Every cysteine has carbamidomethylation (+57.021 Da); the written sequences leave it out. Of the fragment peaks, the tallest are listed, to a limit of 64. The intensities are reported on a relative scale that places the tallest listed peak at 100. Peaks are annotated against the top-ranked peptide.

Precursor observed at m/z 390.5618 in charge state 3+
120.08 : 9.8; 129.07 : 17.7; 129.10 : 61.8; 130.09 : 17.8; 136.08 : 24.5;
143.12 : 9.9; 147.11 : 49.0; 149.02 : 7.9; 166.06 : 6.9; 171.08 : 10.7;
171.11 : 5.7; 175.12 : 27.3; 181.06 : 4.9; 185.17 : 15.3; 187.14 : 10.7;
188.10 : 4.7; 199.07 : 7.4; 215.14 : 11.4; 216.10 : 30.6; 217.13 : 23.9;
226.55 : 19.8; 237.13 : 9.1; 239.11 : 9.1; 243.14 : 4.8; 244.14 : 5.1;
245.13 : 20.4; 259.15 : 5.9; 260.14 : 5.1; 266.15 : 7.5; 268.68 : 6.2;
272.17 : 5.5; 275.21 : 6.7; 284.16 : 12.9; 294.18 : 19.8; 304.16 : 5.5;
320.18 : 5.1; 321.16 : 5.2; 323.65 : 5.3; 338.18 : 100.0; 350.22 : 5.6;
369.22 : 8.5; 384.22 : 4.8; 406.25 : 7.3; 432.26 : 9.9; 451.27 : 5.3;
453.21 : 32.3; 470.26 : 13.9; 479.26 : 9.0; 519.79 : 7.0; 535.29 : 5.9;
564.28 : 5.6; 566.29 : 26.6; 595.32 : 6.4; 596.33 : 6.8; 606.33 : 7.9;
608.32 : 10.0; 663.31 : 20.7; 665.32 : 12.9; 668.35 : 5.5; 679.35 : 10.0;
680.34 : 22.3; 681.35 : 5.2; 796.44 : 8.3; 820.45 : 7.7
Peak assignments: VHT internal 338.18, y1-H2O 129.10, y1 147.11, b4-H2O^2 217.13, y1-NH3 130.09, a2 185.17, y8-H2O^2 470.26, y8^2 479.26, y5 606.33, y7 820.45, y3 406.25, y9-H2O^2 519.79, y2 275.21, y4-H2O^2 259.15, y4 535.29, b3 350.22, b4 451.27
Sequence: LVHTIAEMKK (0.99)
Modifications: none
Molecular formula: C52H92N14O14S
Precursor error: -0.2 ppm
Explained intensity: 40%
Bond coverage: 8 of 9
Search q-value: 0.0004
Source protein: Pantothenate synthetase (panC, H9UED8)
Position in protein: 3-12
Species: Fervidobacterium pennivorans
Precursor neutral mass: 1168.664 Da
Stretches of unproven order: L1-V2

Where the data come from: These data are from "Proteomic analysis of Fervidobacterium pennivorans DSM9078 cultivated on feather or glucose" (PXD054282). Organism of origin: Fervidobacterium pennivorans DSM 9078. Recorded for this sample: strain: DSM 9078; genome: CP003260. Digestion enzyme: trypsin. Measurements were performed with Orbitrap Exploris 480 as the instrument.